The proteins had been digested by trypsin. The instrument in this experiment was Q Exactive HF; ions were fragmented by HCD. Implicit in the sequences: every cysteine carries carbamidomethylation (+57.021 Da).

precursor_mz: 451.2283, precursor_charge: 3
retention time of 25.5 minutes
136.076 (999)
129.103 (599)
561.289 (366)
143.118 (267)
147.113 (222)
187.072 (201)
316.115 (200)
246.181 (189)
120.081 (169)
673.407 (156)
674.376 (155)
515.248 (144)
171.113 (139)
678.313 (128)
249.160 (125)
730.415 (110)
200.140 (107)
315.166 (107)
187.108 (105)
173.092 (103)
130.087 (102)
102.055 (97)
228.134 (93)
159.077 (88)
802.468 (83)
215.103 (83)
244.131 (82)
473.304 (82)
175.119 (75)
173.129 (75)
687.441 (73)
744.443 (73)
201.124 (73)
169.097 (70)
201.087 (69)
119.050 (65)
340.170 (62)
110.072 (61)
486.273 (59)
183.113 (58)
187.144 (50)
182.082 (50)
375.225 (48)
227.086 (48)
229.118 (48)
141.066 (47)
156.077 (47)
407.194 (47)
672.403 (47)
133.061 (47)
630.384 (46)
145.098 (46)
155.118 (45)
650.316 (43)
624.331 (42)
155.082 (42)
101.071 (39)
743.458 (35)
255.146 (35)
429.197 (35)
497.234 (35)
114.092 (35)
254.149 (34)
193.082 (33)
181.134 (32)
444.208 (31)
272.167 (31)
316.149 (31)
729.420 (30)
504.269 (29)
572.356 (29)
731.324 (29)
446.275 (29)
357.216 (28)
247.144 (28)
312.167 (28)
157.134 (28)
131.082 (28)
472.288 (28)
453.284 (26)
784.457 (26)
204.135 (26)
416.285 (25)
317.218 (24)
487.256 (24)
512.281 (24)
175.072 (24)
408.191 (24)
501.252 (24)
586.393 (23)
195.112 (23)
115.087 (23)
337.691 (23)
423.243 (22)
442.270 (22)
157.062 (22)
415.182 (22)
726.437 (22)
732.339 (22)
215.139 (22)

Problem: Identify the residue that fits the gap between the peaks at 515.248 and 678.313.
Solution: Gap of 163.065 observed, consistent with residue mass 163.063 for tyrosine (Y).

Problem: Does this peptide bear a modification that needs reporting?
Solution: No.

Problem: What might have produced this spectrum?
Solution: KDAEAYLGEEVK, 99%

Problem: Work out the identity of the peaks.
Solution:
mz,ion
102.055,imm(E)
129.103,y1-H2O
130.087,y1-NH3
136.076,imm(Y)
147.113,y1
244.131,b2
246.181,y2
315.166,b3
316.115,internal-DAE
337.691,y6^2
357.216,y3-H2O
375.225,y3
415.182,internal-GEEV
429.197,internal-LGEE
444.208,b4
487.256,a5
497.234,b5-H2O
504.269,y4
515.248,b5
561.289,y5
650.316,a6
674.376,y6
678.313,b6

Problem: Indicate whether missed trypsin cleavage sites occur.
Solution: Yes; the enzyme missed 1, after K1.

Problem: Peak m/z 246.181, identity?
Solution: The ion at m/z 246.181 is y2, corresponding to the last 2 residues (VK), charge 1+.